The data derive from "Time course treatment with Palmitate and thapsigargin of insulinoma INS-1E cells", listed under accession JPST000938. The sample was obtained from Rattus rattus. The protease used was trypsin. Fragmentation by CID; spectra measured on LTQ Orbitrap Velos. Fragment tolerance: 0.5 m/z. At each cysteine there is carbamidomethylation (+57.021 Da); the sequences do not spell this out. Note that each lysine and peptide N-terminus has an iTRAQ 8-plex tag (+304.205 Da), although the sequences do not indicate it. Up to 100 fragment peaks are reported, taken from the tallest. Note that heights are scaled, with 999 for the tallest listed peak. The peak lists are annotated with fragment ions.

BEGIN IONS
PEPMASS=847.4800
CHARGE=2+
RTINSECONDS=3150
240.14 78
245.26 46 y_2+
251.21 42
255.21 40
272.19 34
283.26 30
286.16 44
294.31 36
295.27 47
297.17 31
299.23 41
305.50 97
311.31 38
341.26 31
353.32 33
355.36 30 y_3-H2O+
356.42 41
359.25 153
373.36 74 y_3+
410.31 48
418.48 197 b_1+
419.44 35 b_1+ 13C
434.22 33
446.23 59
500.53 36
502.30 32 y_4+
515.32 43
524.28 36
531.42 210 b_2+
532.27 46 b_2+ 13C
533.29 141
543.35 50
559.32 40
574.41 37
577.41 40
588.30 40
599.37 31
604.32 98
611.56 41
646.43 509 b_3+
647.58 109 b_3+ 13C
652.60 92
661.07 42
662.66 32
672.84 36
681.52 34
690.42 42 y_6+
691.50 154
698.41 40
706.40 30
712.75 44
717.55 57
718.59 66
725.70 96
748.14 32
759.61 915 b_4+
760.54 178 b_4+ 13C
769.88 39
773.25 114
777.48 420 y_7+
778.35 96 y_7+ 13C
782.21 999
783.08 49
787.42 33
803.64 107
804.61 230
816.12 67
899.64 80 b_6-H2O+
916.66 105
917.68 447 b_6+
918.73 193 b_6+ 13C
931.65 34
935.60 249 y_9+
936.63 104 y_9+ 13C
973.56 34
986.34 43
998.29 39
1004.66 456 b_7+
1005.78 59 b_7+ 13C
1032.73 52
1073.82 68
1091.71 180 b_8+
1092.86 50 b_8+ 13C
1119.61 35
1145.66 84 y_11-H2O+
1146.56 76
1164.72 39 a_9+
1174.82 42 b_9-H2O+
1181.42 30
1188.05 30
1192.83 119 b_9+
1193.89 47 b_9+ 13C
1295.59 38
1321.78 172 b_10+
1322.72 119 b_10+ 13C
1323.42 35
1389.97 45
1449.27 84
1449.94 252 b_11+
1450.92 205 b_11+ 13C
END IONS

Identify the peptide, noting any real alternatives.
LLDISASSTEQIL, probability 0.99

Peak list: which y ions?
y2, y3, y4, y6, y7 and y9.

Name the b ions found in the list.
b1, b2, b3, b4, b6, b7, b8, b9, b10 and b11.

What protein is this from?
Mitochondrial import inner membrane translocase subunit TIM44 (Timm44, O35094, Rattus norvegicus), residues 441 to 453.

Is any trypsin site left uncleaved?
Missed cleavages: none.